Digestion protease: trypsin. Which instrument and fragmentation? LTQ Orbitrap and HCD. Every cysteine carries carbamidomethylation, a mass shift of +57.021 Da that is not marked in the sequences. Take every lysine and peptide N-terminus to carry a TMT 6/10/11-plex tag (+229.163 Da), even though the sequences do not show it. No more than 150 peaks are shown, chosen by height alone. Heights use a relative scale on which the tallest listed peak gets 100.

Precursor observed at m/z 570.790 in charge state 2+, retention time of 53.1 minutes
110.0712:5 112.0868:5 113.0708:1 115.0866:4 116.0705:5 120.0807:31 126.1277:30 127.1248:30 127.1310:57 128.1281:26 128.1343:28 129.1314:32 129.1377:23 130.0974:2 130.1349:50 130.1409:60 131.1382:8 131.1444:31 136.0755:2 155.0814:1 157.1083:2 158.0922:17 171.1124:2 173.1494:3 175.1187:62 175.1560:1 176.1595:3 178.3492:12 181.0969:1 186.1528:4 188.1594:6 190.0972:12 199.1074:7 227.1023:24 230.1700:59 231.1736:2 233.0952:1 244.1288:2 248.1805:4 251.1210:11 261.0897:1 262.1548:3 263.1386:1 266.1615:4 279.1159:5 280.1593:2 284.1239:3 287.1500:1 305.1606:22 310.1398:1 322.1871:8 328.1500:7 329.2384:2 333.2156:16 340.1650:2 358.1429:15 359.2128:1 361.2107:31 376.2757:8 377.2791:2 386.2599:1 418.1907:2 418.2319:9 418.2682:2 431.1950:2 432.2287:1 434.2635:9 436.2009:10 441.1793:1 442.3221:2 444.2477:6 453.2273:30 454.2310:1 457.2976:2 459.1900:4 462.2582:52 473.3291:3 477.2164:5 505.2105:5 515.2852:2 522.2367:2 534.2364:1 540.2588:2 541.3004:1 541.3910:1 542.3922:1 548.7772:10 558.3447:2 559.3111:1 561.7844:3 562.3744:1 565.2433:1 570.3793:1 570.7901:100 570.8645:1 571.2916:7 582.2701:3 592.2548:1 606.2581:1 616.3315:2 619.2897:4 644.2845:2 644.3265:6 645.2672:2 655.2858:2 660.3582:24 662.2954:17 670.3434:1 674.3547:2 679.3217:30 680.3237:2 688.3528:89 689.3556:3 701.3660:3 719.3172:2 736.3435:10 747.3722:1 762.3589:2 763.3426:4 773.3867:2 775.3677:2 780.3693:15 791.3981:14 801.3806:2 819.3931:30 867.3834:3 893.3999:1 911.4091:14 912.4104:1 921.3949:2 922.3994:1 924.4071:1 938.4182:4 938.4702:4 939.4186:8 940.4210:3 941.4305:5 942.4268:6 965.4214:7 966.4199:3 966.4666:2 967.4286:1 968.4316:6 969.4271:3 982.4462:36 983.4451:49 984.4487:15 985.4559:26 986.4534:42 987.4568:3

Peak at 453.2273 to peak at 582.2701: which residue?
The difference is 129.0428, which corresponds to glutamate (E), residue mass 129.0426.

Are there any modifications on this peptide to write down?
Negative.

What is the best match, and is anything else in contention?
MTPEMFR
Assignment confidence: very high

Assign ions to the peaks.
112.0868 = imm R-NH3, 120.0807 = imm F, 126.1277 = reporter, 127.1248 = reporter, 127.1310 = reporter, 128.1281 = reporter, 128.1343 = reporter, 129.1314 = reporter, 129.1377 = reporter, 130.1349 = reporter, 130.1409 = reporter, 131.1382 = reporter, 131.1444 = reporter, 157.1083 = y1-H2O, 158.0922 = y1-NH3, 171.1124 = TP-CO internal, 175.1187 = y1, 181.0969 = TP-H2O internal, 199.1074 = TP internal, 227.1023 = PE internal, 230.1700 = cleaved tag, 231.1736 = cleaved tag+i, 233.0952 = EM-CO internal, 251.1210 = MF-CO internal, 261.0897 = EM internal, 279.1159 = MF internal, 305.1606 = y2-NH3, 310.1398 = TPE-H2O internal, 322.1871 = y2, 328.1500 = TPE internal, 333.2156 = a1, 340.1650 = y5²⁺, 358.1429 = PEM internal, 361.2107 = b1, 434.2635 = a2, 436.2009 = y3-NH3, 444.2477 = b2-H2O, 453.2273 = y3, 454.2310 = y3+i, 459.1900 = TPEM internal, 462.2582 = b2, 505.2105 = PEMF internal, 541.3004 = b3-H2O, 559.3111 = b3, 561.7844 = prec-H2O²⁺, 565.2433 = y4-NH3, 570.7901 = prec²⁺, 571.2916 = prec²⁺+i, 582.2701 = y4, 660.3582 = a4, 662.2954 = y5-NH3, 670.3434 = b4-H2O, 679.3217 = y5, 680.3237 = y5+i, 688.3528 = b4, 689.3556 = b4+i, 762.3589 = y6-H2O, 763.3426 = y6-NH3, 780.3693 = y6, 791.3981 = a5, 801.3806 = b5-H2O, 819.3931 = b5, 938.4702 = a6, 966.4666 = b6